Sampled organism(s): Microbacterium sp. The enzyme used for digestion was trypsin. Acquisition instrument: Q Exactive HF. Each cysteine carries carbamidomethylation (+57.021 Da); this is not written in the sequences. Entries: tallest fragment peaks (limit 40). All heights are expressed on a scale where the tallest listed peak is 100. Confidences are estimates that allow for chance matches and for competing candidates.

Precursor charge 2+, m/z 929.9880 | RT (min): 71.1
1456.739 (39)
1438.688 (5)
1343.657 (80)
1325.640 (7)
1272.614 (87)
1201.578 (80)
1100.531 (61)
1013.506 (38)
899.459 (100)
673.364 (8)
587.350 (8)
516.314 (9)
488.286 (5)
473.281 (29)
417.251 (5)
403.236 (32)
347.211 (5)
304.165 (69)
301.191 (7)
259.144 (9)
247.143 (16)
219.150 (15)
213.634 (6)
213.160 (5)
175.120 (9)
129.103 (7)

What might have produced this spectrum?
GVFVLAATSNPEAEGLQR
How sure: 0.99

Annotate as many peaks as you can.
175.12 [y1] | 473.28 [y4] | 673.36 [y6] | 899.46 [y8] | 1013.51 [y9] | 1100.53 [y10] | 1201.58 [y11] | 1272.61 [y12] | 1343.66 [y13] | 1456.74 [y14] | 304.17 [b3] | 403.24 [b4] | 516.31 [b5] | 587.35 [b6] | 1325.64 [y13-H2O] | 129.10 [a2] | 213.16 [int. VL] | 219.15 [int. VF-CO] | 247.14 [int. VF]